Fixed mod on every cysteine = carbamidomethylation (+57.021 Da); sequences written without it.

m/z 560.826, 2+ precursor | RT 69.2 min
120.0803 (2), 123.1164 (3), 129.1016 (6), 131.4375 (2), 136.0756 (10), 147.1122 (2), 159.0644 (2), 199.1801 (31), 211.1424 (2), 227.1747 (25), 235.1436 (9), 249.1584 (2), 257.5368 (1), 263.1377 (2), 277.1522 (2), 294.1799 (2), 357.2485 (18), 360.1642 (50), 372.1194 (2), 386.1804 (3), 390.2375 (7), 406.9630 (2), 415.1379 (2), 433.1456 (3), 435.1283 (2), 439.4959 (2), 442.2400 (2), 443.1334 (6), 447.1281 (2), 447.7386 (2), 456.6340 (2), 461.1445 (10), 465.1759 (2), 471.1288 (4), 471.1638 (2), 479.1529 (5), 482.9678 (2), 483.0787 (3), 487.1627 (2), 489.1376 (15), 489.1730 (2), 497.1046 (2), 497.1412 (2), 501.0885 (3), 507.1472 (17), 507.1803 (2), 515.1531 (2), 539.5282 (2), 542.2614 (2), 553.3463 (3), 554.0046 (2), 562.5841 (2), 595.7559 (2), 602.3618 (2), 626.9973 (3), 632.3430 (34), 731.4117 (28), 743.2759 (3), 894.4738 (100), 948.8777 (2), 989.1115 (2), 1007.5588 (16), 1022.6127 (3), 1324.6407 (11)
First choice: ILYVGSMPLK
Confidence: confident
PTMs: none
Molecular formula: C53H89N11O13S
Monoisotopic mass: 1119.6362 Da
Explained intensity: 59%
From protein: Exosome complex component CSL4 (EXOSC1, Q9Y3B2)
Location: 87-96
Measured neutral mass: 1119.637 Da
Order taken from the database: G5-M7, P8-L9
Peak labels: {"129.1016": "y1-H2O", "136.0756": "Y immonium", "147.1122": "y1", "199.1801": "a2", "211.1424": "internal PL", "227.1747": "b2", "235.1436": "internal YV-CO", "249.1584": "internal LY-CO", "263.1377": "internal YV", "277.1522": "internal LY", "357.2485": "y3", "390.2375": "b3", "447.7386": "y8++", "632.3430": "y6", "731.4117": "y7", "894.4738": "y8", "1007.5588": "y9"}

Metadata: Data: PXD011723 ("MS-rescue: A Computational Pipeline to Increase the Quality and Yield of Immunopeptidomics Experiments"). Sample organism: Homo sapiens. The spectra come from peptides that were not subjected to protease digestion. MS used: Orbitrap Fusion Lumos.